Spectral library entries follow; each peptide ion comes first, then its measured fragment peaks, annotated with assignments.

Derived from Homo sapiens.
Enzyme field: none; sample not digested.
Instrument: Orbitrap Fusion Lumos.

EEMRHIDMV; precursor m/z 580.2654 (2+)
104.053	2	immonium M
118.087	1	y1
129.103	5	?
136.076	3	?
158.082	3	?
178.151	2	?
182.082	1	?
219.081	4	int. DM-CO
231.098	2	a2
247.076	4	int. DM
249.128	6	y2
259.093	1	b2
319.149	1	?
364.155	1	y3
546.237	3	b4
653.321	3	?
665.285	6	b5-H2O
683.296	16	b5
737.329	3	?
768.385	5	a6
770.401	2	y6
776.246	2	?
778.370	2	b6-H2O
796.380	14	b6
893.397	48	b7-H2O
901.442	9	y7
911.408	100	b7
966.450	2	?
996.443	2	?
1014.453	5	a8
1024.436	7	b8-H2O
1030.484	3	y8
1042.448	20	b8
1060.459	5	?
1123.510	3	?
1141.517	21	?
1159.424	2	?
1159.528	49	parent
Conf.: very high, 99%

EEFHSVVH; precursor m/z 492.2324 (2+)
102.055	2	a1
110.072	21	immonium H
120.081	8	immonium F
129.103	15	?
156.077	56	y1
173.093	4	?
178.151	4	?
195.077	1	?
200.140	2	?
201.087	6	?
213.088	2	?
213.124	1	?
225.099	2	int. HS
226.156	2	?
231.098	11	a2
241.083	5	b2-H2O
253.094	2	?
255.146	10	y2
257.140	2	int. FH-CO
259.093	12	b2
285.136	4	int. FH
289.159	3	?
324.168	2	int. HSV
354.214	3	y3
356.675	2	?
373.245	1	?
423.236	7	y4-H2O
441.247	24	y4
453.225	2	?
455.205	3	?
471.236	2	int. FHSV
474.725	3	?
483.730	7	?
497.216	8	?
515.227	3	a4
525.211	6	b4-H2O
526.243	3	?
543.221	6	b4
560.296	3	y5-H2O
570.305	7	?
578.307	41	y5
584.248	2	?
594.233	2	?
612.243	11	b5-H2O
630.254	7	b5
683.318	4	?
693.302	10	?
701.328	1	a6
707.364	3	y6-H2O
711.312	21	b6-H2O
712.345	3	?
725.376	45	y6
729.323	10	b6
731.396	4	?
773.817	1	?
782.386	4	?
800.397	2	a7
810.381	19	b7-H2O
828.392	15	b7
836.407	8	y7-H2O
854.421	10	y7
947.439	7	?
965.450	100	?
983.461	58	parent
Conf.: very high, 99%

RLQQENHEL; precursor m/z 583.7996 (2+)
110.072	3	immonium H
129.103	2	?
243.135	2	y2-H2O
398.205	2	y3
574.796	4	parent-H2O²⁺
655.355	4	b5
672.381	1	?
769.398	14	b6
861.434	2	?
878.461	14	a7
889.430	4	b7-NH3
906.457	25	b7
990.478	1	?
1007.505	9	a8
1018.473	5	b8-NH3
1035.499	35	b8
1053.512	7	?
1131.558	4	?
1149.571	16	?
1166.595	100	parent
Conf.: very high, 99%

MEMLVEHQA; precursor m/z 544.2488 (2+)
104.053	18	immonium M
110.072	4	immonium H
118.087	2	?
120.081	3	?
129.103	10	?
136.076	18	?
182.082	5	?
188.075	14	?
192.103	6	?
201.088	3	y2-NH3
217.138	6	int. ML-CO
218.114	4	y2
219.135	6	?
233.096	53	a2
237.124	8	?
245.133	4	int. ML
261.091	76	b2
265.119	3	?
267.110	7	int. EH
355.174	26	y3
366.179	6	int. VEH
374.176	3	int. EML
392.133	24	b3
395.169	4	int. EHQ
399.200	3	?
466.206	6	y4-H2O
467.190	3	y4-NH3
473.245	3	int. EMLV
477.222	3	a4
479.263	5	int. LVEH
484.217	23	y4
494.238	7	int. VEHQ
505.217	5	b4
531.243	5	?
539.332	11	?
566.259	5	y5-NH3
582.309	4	?
583.286	45	y5
607.322	8	?
610.304	11	?
627.331	4	?
679.343	4	y6-NH3
696.370	45	y6
721.377	3	?
737.368	3	?
738.364	17	?
739.348	3	?
767.444	5	?
810.385	8	y7-NH3
821.422	7	?
822.425	31	?
827.411	100	y7
840.414	4	?
867.406	7	?
868.409	14	?
887.452	5	?
923.472	18	?
933.455	3	?
938.444	6	y8-H2O
951.449	3	?
956.454	38	y8
969.456	5	?
1051.522	4	?
1068.526	3	?
Conf.: very high, 99%

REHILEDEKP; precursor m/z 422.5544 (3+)
102.056	10	immonium E
104.071	15	?
110.072	13	immonium H
116.071	54	y1
120.081	17	?
122.081	20	?
129.103	100	?
134.081	6	?
136.076	6	?
173.093	7	?
178.154	15	?
198.112	10	?
201.087	8	?
212.109	14	b3²⁺
240.135	23	?
244.166	5	y2
245.077	6	?
258.146	6	?
260.186	5	?
268.651	11	b4²⁺
286.152	5	b2
302.197	14	?
304.145	5	?
311.196	5	?
319.196	6	?
325.194	6	b5²⁺
332.140	5	?
340.852	9	?
358.162	5	int. LED
379.199	8	?
389.715	9	b6²⁺
395.216	17	a3
404.249	19	?
405.261	5	?
416.237	5	?
416.263	10	?
416.878	4	parent-NH3³⁺
487.205	6	int. LEDE
495.956	5	?
508.301	15	a4
517.786	4	?
536.296	44	b4
550.232	6	?
589.293	8	?
601.362	11	?
617.281	6	y5
621.385	6	a5
643.390	10	?
645.335	4	?
649.380	12	b5
699.391	16	?
730.363	6	y6
778.423	7	b6
845.346	10	?
893.451	93	b7
994.500	19	a8
1020.541	20	?
1022.494	22	b8
1035.569	36	?
1149.584	22	?
1168.600	9	?
1248.666	40	?
1264.640	11	?
1346.765	13	?
Conf.: very high, 99%

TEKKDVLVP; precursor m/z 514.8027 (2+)
116.071	37	y1
129.103	10	?
178.154	2	?
185.165	2	int. VL-CO
200.140	1	?
203.103	5	a2
213.124	2	?
213.160	1	int. VL
215.140	5	y2
226.156	2	?
231.098	5	b2
434.270	1	?
487.289	2	b4
555.352	3	?
579.666	1	?
584.379	5	?
602.316	2	b5
683.375	1	b6-H2O
683.447	23	?
701.385	10	b6
772.459	2	?
786.476	12	a7
789.394	2	?
796.458	2	b7-H2O
798.510	1	y7
800.454	9	?
812.491	3	?
814.470	38	b7
817.390	3	?
829.346	1	?
840.514	2	?
868.516	5	?
882.480	3	?
885.543	61	a8
895.527	7	b8-H2O
913.538	100	b8
1028.600	12	parent
Conf.: very high, 99%